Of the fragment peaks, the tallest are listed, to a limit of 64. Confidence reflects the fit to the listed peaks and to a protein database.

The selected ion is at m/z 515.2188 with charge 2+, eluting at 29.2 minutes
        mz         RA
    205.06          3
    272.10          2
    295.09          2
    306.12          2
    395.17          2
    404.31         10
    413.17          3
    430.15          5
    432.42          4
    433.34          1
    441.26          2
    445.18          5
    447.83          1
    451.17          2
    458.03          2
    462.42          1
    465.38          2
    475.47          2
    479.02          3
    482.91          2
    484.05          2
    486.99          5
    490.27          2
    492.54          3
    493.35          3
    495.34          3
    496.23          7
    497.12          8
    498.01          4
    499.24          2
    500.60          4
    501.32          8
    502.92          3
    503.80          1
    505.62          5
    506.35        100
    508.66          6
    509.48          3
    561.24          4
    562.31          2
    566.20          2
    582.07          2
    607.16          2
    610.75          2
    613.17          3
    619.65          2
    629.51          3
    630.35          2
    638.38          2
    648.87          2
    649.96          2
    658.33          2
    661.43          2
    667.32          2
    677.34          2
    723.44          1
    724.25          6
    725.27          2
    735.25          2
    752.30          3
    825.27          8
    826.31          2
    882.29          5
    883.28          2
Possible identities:
  FGTYEHFE, probability 0.99
Chemical formula: C49H60N10O15
Monoisotopic mass: 1028.4240 Da
Mass error: -0.9 ppm
Matched intensity: 48%
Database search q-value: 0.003
Specificity: one end was not made by the enzyme
Order taken from the database: F1-G2, E5-E8
Peak labels: 205.06 -> b2, 306.12 -> b3, 404.31 -> y6-H2O++, 413.17 -> y6++, 506.35 -> precursor-H2O++, 561.24 -> y4, 724.25 -> y5, 725.27 -> y5 M+1, 825.27 -> y6, 826.31 -> y6 M+1

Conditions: MS/MS on Orbitrap Fusion ETD, fragmentation by CID. Fragment masses are of low resolution, good to about 0.5 m/z. The peptides are synthetic standards.